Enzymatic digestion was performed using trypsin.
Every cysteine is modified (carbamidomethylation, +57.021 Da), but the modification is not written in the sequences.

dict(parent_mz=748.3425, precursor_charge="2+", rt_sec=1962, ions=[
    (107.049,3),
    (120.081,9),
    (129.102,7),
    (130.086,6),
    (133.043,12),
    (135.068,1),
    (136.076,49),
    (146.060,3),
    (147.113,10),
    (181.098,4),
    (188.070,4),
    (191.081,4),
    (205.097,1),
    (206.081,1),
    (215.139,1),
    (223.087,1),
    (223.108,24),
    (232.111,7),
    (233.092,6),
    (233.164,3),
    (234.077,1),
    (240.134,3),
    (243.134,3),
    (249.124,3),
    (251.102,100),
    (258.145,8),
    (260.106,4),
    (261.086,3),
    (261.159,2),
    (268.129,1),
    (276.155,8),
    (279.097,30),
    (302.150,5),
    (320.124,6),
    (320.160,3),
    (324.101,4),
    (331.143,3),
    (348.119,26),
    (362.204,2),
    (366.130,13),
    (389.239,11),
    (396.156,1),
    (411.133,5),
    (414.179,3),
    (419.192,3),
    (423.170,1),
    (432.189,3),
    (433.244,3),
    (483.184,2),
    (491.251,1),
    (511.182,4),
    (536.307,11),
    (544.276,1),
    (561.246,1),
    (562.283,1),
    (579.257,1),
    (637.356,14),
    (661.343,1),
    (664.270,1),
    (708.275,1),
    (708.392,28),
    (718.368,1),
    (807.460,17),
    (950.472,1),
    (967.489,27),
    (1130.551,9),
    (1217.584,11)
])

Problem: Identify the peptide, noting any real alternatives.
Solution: DYSYCVATFLEK
Estimated confidence: 0.99

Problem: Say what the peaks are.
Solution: 251.102 (a(2)); 136.076 (Imm-Y); 279.097 (b(2)); 708.392 (y(6)); 967.489 (y(8)); 348.119 (b(3)-H2O); 807.460 (y(7)); 637.356 (y(5)); 366.130 (b(3)); 133.043 (Imm-C(cam)); 536.307 (y(4)); 1217.584 (y(10)); 389.239 (y(3)); 147.113 (y(1)); 120.081 (Imm-F); 1130.551 (y(9)); 258.145 (y(2)-H2O); 276.155 (y(2)); 232.111 (int CV-CO); 129.102 (y(1)-H2O); 130.086 (y(1)-NH3); 302.150 (int ATF-H2O); 411.133 (int SYC); 324.101 (int YC); 511.182 (b(4)-H2O); 260.106 (int CV); 331.143 (int CVA); 243.134 (int LE); 320.160 (int ATF); 432.189 (int CVAT); 249.124 (int TF); 433.244 (int ATFL); 233.164 (int FL-CO); 261.086 (b(2)-H2O); 261.159 (int FL); 491.251 (int TFLE); 950.472 (y(8)-NH3); 423.170 (int YCV); 215.139 (int LE-CO)

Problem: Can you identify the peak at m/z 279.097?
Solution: Peak m/z 279.097 -> b(2): the first 2 residues (DY), charge 1+.

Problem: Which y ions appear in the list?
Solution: y1, y2, y3, y4, y5, y6, y7, y8, y9 and y10.

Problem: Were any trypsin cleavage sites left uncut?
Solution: No site was missed.